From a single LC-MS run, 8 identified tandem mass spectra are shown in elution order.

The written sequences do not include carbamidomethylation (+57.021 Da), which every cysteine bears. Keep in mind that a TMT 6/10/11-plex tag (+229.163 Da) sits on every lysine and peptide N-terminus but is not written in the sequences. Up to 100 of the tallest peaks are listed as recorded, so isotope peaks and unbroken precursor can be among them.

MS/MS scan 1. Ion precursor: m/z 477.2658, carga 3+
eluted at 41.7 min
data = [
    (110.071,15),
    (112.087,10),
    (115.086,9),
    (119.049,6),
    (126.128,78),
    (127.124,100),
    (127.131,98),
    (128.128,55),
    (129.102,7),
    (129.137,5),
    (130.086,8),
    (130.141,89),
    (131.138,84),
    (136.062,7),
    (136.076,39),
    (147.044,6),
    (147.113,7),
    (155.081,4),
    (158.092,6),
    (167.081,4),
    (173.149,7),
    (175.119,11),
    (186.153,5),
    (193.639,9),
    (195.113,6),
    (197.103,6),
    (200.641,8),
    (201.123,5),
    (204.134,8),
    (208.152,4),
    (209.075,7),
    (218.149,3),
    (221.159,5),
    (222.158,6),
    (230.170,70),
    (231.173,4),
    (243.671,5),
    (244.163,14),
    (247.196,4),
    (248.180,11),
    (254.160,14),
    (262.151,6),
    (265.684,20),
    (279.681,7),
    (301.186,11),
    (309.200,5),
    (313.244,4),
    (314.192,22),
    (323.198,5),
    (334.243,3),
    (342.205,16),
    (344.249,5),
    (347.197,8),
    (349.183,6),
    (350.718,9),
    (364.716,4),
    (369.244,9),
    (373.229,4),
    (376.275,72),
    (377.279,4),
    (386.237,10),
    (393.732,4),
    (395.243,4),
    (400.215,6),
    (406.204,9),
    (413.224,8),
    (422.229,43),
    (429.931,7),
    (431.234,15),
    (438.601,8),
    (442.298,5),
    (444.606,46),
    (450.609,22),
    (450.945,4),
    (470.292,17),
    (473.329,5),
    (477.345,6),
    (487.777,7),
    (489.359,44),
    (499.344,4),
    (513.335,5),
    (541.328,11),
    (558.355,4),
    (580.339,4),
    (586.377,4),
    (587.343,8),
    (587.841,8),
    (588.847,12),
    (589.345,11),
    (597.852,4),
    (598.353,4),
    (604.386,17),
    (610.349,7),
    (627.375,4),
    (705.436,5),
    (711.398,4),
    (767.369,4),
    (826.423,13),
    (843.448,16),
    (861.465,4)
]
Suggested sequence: RTAS(ph)TDLK, probability 0.95
Formula: C52[13C]8H107N14[15N]2O21P
Organism: Homo sapiens
Assigned peaks: reporter (127.12); reporter (127.13); reporter (130.14); reporter (131.14); reporter (126.13); y1+ (376.28); whole tag (230.17); reporter (128.13); prec-H3PO4+++ (444.61); y2+ (489.36); b6-H3PO4++ (422.23); b4-H3PO4++ (314.19); y3+ (604.39); b2-NH3+ (470.29); b6-H3PO4+ (843.45); b2++ (244.16); b3-NH3+ (541.33); R-NH3 immonium (112.09); b1++ (193.64); b3++ (279.68); reporter (129.14); y4+ (705.44); y1+ M+1 (377.28); b3+ (558.36); b4-H3PO4+ (627.38); b5-H3PO4++ (364.72); y3-H2O+ (586.38); whole tag M+1 (231.17)

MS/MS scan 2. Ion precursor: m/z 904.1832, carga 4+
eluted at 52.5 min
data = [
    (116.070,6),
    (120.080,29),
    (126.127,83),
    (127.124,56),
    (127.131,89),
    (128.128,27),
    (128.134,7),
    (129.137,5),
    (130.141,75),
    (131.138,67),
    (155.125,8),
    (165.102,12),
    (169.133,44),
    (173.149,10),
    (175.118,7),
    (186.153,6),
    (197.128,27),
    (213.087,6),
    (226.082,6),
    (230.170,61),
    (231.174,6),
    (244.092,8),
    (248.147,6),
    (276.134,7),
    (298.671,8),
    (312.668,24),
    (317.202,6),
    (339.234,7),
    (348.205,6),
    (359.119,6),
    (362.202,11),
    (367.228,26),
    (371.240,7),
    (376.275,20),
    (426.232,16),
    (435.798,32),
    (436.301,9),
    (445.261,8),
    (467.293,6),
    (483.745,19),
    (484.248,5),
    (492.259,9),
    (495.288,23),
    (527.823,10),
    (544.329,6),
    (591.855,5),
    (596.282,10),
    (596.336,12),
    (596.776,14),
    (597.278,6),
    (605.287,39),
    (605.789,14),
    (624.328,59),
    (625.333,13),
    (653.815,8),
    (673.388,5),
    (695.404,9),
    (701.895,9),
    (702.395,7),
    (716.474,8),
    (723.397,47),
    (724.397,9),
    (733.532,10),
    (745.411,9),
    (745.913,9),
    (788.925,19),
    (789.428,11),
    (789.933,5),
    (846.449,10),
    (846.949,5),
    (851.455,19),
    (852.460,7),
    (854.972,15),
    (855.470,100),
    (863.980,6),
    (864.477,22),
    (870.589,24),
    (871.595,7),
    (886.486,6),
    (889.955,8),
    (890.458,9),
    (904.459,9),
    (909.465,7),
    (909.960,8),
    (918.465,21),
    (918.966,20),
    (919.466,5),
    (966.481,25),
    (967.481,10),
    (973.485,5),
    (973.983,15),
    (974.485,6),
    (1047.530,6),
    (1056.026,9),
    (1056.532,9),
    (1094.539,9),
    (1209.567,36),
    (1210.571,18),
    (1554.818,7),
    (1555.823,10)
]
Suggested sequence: HQEVQDQDPVFQGSDSSGYQS(ph)DHKK, probability 0.99
Formula: C143[13C]12H237N39[15N]3O55P
Organism: Homo sapiens
Assigned peaks: reporter (127.13); reporter (126.13); reporter (130.14); reporter (131.14); whole tag (230.17); b3+ (624.33); reporter (127.12); b4+ (723.40); int PV-CO (169.13); b8++ (605.29); b8+ (1209.57); y3++ (435.80); F immonium (120.08); reporter (128.13); int PV (197.13); b1+ (367.23); b6+ (966.48); b3++ (312.67); y3+ (870.59); b2+ (495.29); y13-H3PO4++ (918.47); y1+ (376.28); y13-H3PO4++ M+1 (918.97); y10-H3PO4++ (788.93); b5+ (851.46); b6++ (483.75); b8+ M+1 (1210.57); b5++ (426.23); b8-NH3++ (596.78); b8++ M+1 (605.79); b3+ M+1 (625.33); a3+ (596.34); y10-H3PO4++ M+1 (789.43); b4++ (362.20); b8-H2O++ (596.28); b6+ M+1 (967.48); y2+ (733.53); y5-H3PO4++ (527.82); b4+ M+1 (724.40); a4+ (695.40); y8-H3PO4++ (701.90); y9-H3PO4++ (745.41); y9-H3PO4++ M+1 (745.91); y3++ M+1 (436.30); y12-H3PO4++ M+1 (890.46); y15-H3PO4++ (1056.03); b7+ (1094.54); y15-H3PO4++ M+1 (1056.53); b9++ (653.82); y12-H3PO4++ (889.96); int QD (244.09); y8-H3PO4++ M+1 (702.40); reporter (128.13); b5+ M+1 (852.46); int FQ (276.13); a1+ (339.23); y3+ M+1 (871.60); b2++ (248.15); whole tag M+1 (231.17); int DP (213.09); int DQD (359.12); a2+ (467.29); b8-NH3++ M+1 (597.28); y6-H3PO4++ (591.86); b6++ M+1 (484.25); y7-H3PO4++ (673.39); y13-H3PO4++ M+2 (919.47); y10-H3PO4++ M+2 (789.93); reporter (129.14)

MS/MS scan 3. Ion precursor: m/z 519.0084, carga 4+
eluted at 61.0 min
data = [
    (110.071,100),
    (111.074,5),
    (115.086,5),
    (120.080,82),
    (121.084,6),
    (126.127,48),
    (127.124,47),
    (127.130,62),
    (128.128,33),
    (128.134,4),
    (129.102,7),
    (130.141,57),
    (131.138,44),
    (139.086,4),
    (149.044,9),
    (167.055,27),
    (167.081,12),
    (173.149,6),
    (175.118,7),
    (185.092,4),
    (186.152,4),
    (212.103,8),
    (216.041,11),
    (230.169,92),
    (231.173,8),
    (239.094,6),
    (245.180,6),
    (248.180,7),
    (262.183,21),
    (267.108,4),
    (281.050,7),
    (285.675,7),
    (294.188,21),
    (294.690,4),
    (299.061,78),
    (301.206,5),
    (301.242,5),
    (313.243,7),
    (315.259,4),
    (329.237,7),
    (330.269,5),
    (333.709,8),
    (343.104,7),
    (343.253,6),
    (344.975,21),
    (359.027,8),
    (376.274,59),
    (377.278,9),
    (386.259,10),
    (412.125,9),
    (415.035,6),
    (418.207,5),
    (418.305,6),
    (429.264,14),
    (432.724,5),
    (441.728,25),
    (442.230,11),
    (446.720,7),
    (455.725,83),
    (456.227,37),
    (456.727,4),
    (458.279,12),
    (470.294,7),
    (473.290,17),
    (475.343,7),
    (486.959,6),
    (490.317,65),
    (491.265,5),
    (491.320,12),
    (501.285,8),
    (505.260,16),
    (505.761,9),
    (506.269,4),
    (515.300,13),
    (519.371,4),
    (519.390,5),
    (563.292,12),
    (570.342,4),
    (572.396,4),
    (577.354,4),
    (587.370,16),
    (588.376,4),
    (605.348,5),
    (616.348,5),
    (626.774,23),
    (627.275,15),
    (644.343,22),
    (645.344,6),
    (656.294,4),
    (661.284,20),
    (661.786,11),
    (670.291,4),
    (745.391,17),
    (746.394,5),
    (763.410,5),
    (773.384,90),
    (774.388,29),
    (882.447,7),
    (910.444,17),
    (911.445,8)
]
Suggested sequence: VGEEEHVY(ph)SFPNK, probability 0.95
Formula: C85[13C]8H140N19[15N]2O30P
Organism: Homo sapiens
Assigned peaks: H immonium (110.07); whole tag (230.17); b5+ (773.38); b6++ (455.73); F immonium (120.08); y2+ (490.32); reporter (127.13); y1+ (376.27); reporter (130.14); reporter (126.13); reporter (127.12); reporter (131.14); b6++ M+1 (456.23); reporter (128.13); b5+ M+1 (774.39); b8++ (626.77); b4+ (644.34); y3++ (294.19); b9-H2O++ (661.28); y2-NH3+ (473.29); a5+ (745.39); b6+ (910.44); b7++ (505.26); y3+ (587.37); b8++ M+1 (627.28); b3+ (515.30); y2+ M+1 (491.32); Y(ph) immonium (216.04); b9-H2O++ M+1 (661.79); b2+ (386.26); y1+ M+1 (377.28); b7++ M+1 (505.76); whole tag M+1 (231.17); b6+ M+1 (911.45); int PN (212.10); a6+ (882.45); b1+ (329.24); int VY(ph) (343.10); b6-H2O++ (446.72); y3-NH3++ (285.68); F immonium M+1 (121.08); b4+ M+1 (645.34); a5+ M+1 (746.39); a1+ (301.24); a4+ (616.35); H immonium M+1 (111.07); y3++ M+1 (294.69); b6++ M+2 (456.73); y3+ M+1 (588.38); y3-NH3+ (570.34); reporter (128.13); b9++ (670.29); int EH (267.11)

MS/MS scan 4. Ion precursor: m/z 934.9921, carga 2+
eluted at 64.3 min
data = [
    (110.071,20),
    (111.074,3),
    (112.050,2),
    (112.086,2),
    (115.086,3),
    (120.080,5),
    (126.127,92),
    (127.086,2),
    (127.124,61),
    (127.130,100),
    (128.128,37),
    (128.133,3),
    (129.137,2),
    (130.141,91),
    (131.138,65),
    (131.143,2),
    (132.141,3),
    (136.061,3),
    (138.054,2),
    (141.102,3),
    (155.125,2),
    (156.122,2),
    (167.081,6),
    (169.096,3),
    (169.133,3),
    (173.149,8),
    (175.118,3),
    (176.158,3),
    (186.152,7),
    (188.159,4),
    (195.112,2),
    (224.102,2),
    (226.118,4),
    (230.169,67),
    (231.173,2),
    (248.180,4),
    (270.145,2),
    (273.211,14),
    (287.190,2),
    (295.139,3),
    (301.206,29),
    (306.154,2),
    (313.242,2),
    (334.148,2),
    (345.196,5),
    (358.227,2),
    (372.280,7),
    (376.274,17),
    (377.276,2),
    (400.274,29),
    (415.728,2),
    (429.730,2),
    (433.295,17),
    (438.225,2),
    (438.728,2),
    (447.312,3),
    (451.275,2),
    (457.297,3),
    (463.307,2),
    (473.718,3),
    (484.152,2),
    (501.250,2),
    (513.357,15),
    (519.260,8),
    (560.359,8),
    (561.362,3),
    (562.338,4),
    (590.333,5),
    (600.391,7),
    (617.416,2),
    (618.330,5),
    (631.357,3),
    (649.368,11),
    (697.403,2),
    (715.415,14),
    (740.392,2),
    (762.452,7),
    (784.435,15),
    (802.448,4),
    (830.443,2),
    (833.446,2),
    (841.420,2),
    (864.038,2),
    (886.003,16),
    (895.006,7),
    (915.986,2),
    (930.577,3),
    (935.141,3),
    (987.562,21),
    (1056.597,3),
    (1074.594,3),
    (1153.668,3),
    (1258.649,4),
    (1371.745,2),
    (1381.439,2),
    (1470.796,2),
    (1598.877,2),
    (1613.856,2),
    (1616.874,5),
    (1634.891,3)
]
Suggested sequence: AVLSDS(ph)PQLSEGK, probability 0.99
Formula: C72[13C]8H136N17[15N]2O29P
Organism: Homo sapiens
Assigned peaks: reporter (127.13); reporter (126.13); reporter (130.14); whole tag (230.17); reporter (131.14); reporter (127.12); reporter (128.13); b1+ (301.21); b2+ (400.27); y7+ (987.56); y2+ (433.30); y1+ (376.27); prec-H3PO4++ (886.00); b6-H3PO4+ (784.44); b3+ (513.36); a1+ (273.21); b5+ (715.42); y4+ (649.37); y5+ (762.45); b4+ (600.39); a2+ (372.28); y10-H3PO4+ (1258.65); y3+ (562.34); int PQ (226.12); y4-H2O+ (631.36); reporter (128.13); reporter M+1 (132.14); b5-H2O+ (697.40); y12-H3PO4+ (1470.80); y1+ M+1 (377.28); reporter (129.14); whole tag M+1 (231.17); reporter (131.14)

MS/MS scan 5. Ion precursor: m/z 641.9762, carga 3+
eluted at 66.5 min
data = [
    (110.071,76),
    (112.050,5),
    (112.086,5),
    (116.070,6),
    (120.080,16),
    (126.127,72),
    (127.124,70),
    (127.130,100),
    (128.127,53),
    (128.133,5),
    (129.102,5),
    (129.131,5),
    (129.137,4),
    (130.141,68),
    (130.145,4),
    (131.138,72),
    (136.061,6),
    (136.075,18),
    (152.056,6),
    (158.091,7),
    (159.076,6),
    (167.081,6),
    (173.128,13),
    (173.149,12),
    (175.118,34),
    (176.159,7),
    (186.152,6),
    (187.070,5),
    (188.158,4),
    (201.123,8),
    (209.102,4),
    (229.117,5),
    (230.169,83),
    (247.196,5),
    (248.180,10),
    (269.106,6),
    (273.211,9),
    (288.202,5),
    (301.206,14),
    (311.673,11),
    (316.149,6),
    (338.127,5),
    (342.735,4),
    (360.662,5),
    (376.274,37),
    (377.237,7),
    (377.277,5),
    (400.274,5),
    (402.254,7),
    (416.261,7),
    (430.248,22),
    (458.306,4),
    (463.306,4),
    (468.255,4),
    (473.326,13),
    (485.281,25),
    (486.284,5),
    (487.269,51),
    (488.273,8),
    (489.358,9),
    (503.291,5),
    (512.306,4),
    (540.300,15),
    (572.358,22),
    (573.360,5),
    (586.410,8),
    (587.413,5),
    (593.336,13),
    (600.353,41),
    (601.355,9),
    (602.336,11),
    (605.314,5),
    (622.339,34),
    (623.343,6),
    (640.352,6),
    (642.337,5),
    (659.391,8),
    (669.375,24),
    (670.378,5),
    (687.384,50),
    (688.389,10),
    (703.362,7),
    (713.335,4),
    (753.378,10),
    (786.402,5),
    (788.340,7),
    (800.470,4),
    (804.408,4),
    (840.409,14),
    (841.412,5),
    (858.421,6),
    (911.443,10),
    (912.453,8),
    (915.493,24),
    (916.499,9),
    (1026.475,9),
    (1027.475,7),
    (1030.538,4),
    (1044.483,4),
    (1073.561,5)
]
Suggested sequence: AEGLSLDASMHS(ph)QLR, probability 0.99
Formula: C74[13C]4H132N22[15N]O29PS
Organism: Homo sapiens
Assigned peaks: reporter (127.13); whole tag (230.17); H immonium (110.07); reporter (126.13); reporter (131.14); reporter (127.12); reporter (130.14); reporter (128.13); b3+ (487.27); b5+ (687.38); b4+ (600.35); y1+ (175.12); y5-H3PO4+ (622.34); y4-H3PO4+ (485.28); b5-H2O+ (669.38); b7+ (915.49); a4+ (572.36); b2+ (430.25); y7-H3PO4+ (840.41); b1+ (301.21); int LS-CO (173.13); y5-H3PO4++ (311.67); y8-H3PO4+ (911.44); b5+ M+1 (688.39); y6-H3PO4+ (753.38); y9-H3PO4+ (1026.48); b7+ M+1 (916.50); a1+ (273.21); b4+ M+1 (601.36); b3+ M+1 (488.27); int LS (201.12); a5+ (659.39); y8-H3PO4+ M+1 (912.45); a2+ (402.25); y1-NH3+ (158.09); y3+ (416.26); y9-H3PO4+ M+1 (1027.48); int AS (159.08); y5-H3PO4+ M+1 (623.34); int MH (269.11); int SLD (316.15); y7-H3PO4+ M+1 (841.41); int LD (229.12); y5++ (360.66); y2+ (288.20); int EG (187.07); b5-H2O+ M+1 (670.38); y4-H3PO4+ M+1 (486.28); reporter (128.13); b9+ (1073.56); reporter (129.13); R-NH3 immonium (112.09); a4+ M+1 (573.36); reporter (129.14); b6+ (800.47); reporter (130.15)

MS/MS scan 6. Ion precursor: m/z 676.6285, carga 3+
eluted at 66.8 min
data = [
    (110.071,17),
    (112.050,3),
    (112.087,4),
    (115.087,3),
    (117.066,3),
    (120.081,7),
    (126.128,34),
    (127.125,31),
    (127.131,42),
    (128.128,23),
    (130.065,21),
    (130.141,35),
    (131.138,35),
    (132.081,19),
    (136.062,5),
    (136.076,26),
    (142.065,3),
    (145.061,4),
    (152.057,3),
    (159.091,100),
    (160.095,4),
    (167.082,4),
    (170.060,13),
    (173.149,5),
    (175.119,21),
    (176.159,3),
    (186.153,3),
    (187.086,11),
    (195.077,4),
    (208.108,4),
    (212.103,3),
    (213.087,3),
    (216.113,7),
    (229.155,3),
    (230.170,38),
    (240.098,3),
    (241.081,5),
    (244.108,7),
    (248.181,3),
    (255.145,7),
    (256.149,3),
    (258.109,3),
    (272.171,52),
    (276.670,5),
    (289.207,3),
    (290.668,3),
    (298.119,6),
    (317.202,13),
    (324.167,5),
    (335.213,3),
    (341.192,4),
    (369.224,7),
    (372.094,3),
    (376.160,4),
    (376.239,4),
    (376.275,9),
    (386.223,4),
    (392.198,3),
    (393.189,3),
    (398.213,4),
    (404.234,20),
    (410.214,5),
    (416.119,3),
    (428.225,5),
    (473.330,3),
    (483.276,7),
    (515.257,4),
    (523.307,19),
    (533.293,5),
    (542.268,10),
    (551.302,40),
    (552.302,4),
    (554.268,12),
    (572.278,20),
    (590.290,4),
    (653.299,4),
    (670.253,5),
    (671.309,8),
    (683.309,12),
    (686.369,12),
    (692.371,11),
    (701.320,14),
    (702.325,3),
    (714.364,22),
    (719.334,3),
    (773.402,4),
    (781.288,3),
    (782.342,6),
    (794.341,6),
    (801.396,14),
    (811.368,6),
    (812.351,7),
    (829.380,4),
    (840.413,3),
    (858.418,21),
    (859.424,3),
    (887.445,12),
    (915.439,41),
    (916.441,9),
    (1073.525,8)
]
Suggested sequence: SSFYSGGWQEGSSS(ph)PR, probability 0.98
Formula: C82[13C]4H124N22[15N]O32P
Organism: Homo sapiens
Assigned peaks: W immonium (159.09); y2+ (272.17); reporter (127.13); b7+ (915.44); b3+ (551.30); whole tag (230.17); reporter (130.14); reporter (131.14); reporter (126.13); reporter (127.13); Y immonium (136.08); reporter (128.13); b4+ (714.36); y1+ (175.12); b6+ (858.42); y6-H3PO4+ (572.28); b2+ (404.23); a3+ (523.31); b5+ (801.40); y7-H3PO4+ (701.32); b1+ (317.20); a7+ (887.45); a4+ (686.37); b7+ M+1 (916.44); y2-NH3+ (255.15); F immonium (120.08); int GW-CO (216.11); int GW (244.11); b3-H2O+ (533.29); y4-H3PO4+ (428.23); y6+ (670.25); y5-H3PO4+ (515.26); b2-H2O+ (386.22); y3-H3PO4+ (341.19); a5+ (773.40); a2+ (376.24); int SG (145.06); R-NH3 immonium (112.09); W immonium M+1 (160.10); y8-H3PO4+ (829.38); b3+ M+1 (552.30); int QE (258.11); b6-H2O+ (840.41); y2-NH3+ M+1 (256.15); a1+ (289.21); b6+ M+1 (859.42); y7-H2O+ (781.29); int QE-H2O (240.10); y7-H3PO4+ M+1 (702.33); int SG-CO (117.07)

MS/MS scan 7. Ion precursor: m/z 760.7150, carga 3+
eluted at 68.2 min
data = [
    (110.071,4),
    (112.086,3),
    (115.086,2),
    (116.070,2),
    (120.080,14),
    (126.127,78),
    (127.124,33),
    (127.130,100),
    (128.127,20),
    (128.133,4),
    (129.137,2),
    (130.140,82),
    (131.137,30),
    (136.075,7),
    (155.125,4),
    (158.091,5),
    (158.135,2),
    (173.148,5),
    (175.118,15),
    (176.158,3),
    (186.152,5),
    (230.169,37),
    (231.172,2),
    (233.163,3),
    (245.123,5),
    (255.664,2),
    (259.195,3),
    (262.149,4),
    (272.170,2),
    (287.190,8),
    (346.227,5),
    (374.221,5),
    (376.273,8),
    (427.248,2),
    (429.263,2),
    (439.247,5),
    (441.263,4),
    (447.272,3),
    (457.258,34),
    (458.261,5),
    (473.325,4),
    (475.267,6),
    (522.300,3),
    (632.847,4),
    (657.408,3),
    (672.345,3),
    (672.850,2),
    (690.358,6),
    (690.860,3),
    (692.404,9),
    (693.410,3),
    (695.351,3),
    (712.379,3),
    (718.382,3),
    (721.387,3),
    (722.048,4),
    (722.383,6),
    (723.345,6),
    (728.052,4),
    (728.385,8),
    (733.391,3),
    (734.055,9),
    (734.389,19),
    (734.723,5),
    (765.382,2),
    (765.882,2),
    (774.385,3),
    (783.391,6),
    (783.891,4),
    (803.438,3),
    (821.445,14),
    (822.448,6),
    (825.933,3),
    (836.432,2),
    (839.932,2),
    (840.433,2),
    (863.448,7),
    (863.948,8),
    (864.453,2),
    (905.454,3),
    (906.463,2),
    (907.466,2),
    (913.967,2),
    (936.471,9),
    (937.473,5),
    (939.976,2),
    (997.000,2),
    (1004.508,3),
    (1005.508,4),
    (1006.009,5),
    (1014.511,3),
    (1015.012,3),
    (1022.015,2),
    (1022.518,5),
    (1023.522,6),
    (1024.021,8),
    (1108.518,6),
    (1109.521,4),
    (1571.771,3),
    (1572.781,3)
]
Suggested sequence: GST(ph)PYKGDDEGIFISR, probability 0.98
Formula: C92[13C]8H157N22[15N]2O34P
Organism: Homo sapiens
Assigned peaks: reporter (127.13); reporter (130.14); reporter (126.13); whole tag (230.17); b3-H3PO4+ (457.26); reporter (127.12); reporter (131.14); reporter (128.13); y1+ (175.12); y7+ (821.45); F immonium (120.08); y8+ (936.47); y6+ (692.40); b1+ (287.19); y13++ M+1 (863.95); prec-H3PO4+++ M+1 (728.39); y13++ (863.45); Y immonium (136.08); y10+ (1108.52); y7+ M+1 (822.45); b3-H3PO4+ M+1 (458.26); b2+ (374.22); y8+ M+1 (937.47); y1-NH3+ (158.09); y2-NH3+ (245.12); a2+ (346.23); reporter (128.13); prec-H3PO4+++ (728.05); y2+ (262.15); y10+ M+1 (1109.52); y4+ (522.30); b11-H3PO4++ (774.39); int PYKGDD (905.45); R-NH3 immonium (112.09); y7-H2O+ (803.44); a1+ (259.20); y11++ (733.39); y6+ M+1 (693.41); b15-H3PO4++ (1004.51); reporter (129.14); whole tag M+1 (231.17); y13++ M+2 (864.45); int PYKGDD M+1 (906.46)

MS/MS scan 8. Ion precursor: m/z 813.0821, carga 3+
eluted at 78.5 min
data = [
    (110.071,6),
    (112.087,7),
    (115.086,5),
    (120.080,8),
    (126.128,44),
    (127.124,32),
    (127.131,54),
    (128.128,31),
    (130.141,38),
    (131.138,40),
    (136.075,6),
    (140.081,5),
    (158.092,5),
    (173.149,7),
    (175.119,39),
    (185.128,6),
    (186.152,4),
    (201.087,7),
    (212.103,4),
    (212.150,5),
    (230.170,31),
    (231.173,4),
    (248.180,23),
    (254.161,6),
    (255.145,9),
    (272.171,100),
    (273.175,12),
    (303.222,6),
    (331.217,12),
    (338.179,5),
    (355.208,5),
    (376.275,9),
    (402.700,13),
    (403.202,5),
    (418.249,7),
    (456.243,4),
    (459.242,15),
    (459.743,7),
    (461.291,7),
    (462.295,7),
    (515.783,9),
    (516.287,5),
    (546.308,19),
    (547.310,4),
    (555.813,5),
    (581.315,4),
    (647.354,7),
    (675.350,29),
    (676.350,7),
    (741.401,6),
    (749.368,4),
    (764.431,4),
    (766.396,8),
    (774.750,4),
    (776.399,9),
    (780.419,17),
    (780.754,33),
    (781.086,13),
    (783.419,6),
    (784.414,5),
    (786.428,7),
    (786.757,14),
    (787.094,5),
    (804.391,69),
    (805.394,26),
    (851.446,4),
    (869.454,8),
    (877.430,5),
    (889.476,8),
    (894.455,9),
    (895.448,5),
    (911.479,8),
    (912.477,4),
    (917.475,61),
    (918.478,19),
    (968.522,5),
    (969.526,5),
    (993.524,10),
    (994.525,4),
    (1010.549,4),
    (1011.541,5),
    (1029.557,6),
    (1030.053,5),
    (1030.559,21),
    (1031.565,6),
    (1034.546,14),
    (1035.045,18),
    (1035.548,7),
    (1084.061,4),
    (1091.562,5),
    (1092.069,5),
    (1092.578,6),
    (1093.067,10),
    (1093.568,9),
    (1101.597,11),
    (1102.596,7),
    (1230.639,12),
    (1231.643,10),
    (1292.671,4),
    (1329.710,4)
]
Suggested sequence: TSQEELLAEVVQGQSRT(ph)PR, probability 0.98
Formula: C96[13C]4H171N29[15N]O38P
Organism: Homo sapiens
Assigned peaks: y2+ (272.17); b5+ (804.39); b6+ (917.48); reporter (127.13); reporter (126.13); reporter (131.14); y1+ (175.12); reporter (130.14); prec-H3PO4+++ M+1 (780.75); reporter (127.12); whole tag (230.17); reporter (128.13); b4+ (675.35); b5+ M+1 (805.39); b7+ (1030.56); b6+ M+1 (918.48); b3+ (546.31); b17-H3PO4++ M+1 (1035.05); prec-H3PO4+++ (780.42); b17-H3PO4++ (1034.55); prec-H3PO4+++ M+2 (781.09); b9+ (1230.64); b1+ (331.22); y2+ M+1 (273.18); b8+ (1101.60); b9+ M+1 (1231.64); y2-NH3+ (255.15); a5+ (776.40); a6+ (889.48); y8-H3PO4+ (911.48); b2+ (418.25); int AE (201.09); R-NH3 immonium (112.09); b8+ M+1 (1102.60); a4+ (647.35); b4+ M+1 (676.35); b17-H3PO4++ M+2 (1035.55); y7-H3PO4+ (783.42); a1+ (303.22); int LA (185.13); b7+ M+1 (1031.57); y2-H2O+ (254.16); y1-NH3+ (158.09); y3-H3PO4+ (355.21); whole tag M+1 (231.17); y9-H3PO4+ (1010.55); b3+ M+1 (547.31); y8-H3PO4++ (456.24); y8-H3PO4+ M+1 (912.48); b10+ (1329.71)

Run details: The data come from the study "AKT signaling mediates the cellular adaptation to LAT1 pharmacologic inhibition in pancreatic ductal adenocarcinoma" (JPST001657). Sample species: Homo sapiens. The study asks how pancreatic cancer cells adapt to pharmacologic inhibition of the amino acid transporter LAT1. MIA PaCa-2 cells were treated with the LAT1 inhibitor JPH203, and a second experiment combined it with the AKT inhibitor MK-2206. Each experiment is one TMT-multiplexed set: the phosphoproteomics set was enriched by IMAC and run as several fractions, and the combination set was run as two runs. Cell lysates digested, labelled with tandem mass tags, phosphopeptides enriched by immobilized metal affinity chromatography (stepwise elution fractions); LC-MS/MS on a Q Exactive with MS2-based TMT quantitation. Proteolysis was carried out with trypsin. The instrument in this experiment was Q Exactive.